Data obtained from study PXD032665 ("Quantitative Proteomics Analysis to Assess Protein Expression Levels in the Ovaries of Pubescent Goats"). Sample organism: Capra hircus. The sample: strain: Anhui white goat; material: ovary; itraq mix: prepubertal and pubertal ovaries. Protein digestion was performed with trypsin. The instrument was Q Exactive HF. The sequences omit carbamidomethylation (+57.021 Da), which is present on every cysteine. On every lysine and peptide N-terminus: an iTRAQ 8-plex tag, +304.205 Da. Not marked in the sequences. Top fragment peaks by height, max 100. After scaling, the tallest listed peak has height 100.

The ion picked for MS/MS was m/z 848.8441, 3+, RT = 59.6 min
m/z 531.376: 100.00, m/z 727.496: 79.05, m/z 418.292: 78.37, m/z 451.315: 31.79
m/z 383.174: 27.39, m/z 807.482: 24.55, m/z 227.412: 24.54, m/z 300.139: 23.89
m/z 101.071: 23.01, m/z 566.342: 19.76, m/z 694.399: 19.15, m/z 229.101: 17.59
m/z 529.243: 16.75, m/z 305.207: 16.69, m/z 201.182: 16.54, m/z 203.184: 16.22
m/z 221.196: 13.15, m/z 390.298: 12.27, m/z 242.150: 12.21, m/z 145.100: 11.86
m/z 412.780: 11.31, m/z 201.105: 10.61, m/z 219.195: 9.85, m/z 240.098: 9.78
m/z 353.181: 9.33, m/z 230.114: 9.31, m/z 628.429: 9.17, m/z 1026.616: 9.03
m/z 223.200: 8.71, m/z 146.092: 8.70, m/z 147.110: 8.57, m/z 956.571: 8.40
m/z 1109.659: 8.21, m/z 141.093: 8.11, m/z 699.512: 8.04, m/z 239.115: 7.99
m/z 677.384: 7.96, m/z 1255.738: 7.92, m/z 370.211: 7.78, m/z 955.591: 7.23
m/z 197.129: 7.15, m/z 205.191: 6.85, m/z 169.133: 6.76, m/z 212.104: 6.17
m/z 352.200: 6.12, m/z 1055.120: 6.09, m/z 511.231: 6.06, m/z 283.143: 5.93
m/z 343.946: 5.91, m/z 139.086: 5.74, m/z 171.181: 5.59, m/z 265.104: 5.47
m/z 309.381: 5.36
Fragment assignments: Q immonium = 101.071, internal PV-CO = 169.133, internal PV = 197.129, internal PM-CO = 201.105, internal PM = 229.101, internal QI = 242.150, a1 = 390.298, b1 = 418.292, y1 = 451.315, internal PMATQ = 529.243, b2 = 531.376, y2 = 566.342, b3 = 628.429, y3 = 694.399, b4 = 727.496, y4 = 807.482, b6 = 955.591, b7 = 1026.616, b8-H2O = 1109.659, b9 = 1255.738
Best match: LIPVPMATQIQQLLQDK [probable, 90%]
Mods: only the fixed ones; Monoisotopic mass: 2543.4970 Da; Matched intensity: 60%; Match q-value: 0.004